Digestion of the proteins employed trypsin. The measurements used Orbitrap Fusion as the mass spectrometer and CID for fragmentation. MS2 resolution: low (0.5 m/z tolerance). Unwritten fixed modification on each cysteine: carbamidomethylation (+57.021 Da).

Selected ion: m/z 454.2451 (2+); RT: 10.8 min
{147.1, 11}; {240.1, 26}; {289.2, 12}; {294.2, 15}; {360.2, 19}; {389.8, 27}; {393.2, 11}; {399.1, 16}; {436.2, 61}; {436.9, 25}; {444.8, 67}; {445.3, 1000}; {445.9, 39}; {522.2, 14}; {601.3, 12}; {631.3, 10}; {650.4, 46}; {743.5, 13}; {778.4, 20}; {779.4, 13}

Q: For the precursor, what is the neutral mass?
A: 906.476 Da, where the mass equals 2 times (m/z − 1.00728).

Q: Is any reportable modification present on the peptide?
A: No, nothing to report.

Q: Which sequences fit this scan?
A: EKQEVFK, confident, 99%

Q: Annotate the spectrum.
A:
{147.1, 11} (y1); {240.1, 26} (b2-H2O); {289.2, 12} (none); {294.2, 15} (none); {360.2, 19} (none); {389.8, 27} (y6 2+); {393.2, 11} (none); {399.1, 16} (none); {436.2, 61} (none); {436.9, 25} (none); {444.8, 67} (none); {445.3, 1000} (p-H2O 2+); {445.9, 39} (none); {522.2, 14} (none); {601.3, 12} (none); {631.3, 10} (none); {650.4, 46} (y5); {743.5, 13} (none); {778.4, 20} (none); {779.4, 13} (none)

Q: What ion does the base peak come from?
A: mz=445.3; ion=p-H2O 2+; description=the whole peptide after loss of water

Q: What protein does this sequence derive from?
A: AP-2 complex subunit alpha (AB1Y20_018415, A0AB34JRK4), residues 888 to 894.